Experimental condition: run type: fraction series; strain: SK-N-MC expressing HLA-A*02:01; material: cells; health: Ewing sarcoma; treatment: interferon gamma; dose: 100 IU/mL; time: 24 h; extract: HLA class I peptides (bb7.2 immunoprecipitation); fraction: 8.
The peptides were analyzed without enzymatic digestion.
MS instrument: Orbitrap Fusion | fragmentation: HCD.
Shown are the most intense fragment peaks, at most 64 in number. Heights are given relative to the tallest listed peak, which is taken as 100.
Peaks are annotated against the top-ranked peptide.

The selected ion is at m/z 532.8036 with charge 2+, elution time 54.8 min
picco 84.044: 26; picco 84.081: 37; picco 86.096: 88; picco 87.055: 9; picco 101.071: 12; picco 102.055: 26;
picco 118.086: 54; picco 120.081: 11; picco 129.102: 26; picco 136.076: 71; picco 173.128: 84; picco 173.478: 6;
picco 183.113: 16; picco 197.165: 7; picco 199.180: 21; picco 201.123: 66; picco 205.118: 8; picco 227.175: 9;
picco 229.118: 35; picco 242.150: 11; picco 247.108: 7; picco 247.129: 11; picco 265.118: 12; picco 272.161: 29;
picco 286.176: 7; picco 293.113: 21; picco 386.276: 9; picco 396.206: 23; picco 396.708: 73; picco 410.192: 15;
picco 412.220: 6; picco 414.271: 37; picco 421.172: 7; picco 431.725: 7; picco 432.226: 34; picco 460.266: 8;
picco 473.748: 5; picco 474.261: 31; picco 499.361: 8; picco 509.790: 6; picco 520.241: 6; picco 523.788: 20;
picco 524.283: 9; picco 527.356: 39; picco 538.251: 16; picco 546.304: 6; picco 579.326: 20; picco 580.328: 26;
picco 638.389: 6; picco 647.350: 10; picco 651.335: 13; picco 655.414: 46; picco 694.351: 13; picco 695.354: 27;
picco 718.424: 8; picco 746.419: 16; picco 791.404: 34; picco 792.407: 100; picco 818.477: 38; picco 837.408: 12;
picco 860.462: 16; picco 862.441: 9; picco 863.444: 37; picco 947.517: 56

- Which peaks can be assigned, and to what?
  y1 at 118.086 | y2 at 247.129 | y3 at 410.192 | y4 at 538.251 | y5 at 651.335 | b4 at 414.271 | b5 at 527.356 | b6 at 655.414 | b7 at 818.477 | b8 at 947.517 | b8 2+ at 474.261 | y2-H2O at 229.118 | y4-H2O at 520.241 | b6-NH3 at 638.389 | a4 at 386.276 | a5 at 499.361 | int. TAI at 286.176 | int. QYE at 421.172 | imm E-H2O at 84.044 | imm K-NH3 at 84.081 | imm L/I at 86.096 | imm Q at 101.071 | imm E at 102.055 | imm Y at 136.076

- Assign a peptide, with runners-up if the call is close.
  1) KTAIIQYEV (prob. 0.99)
Another precursor seems to contribute: RIFETVNSV, charge 2, m/z 532.79; its peaks: y2 at 205.118 | b4 at 546.304 | b5 at 647.350 | b6 at 746.419 | b7 at 860.462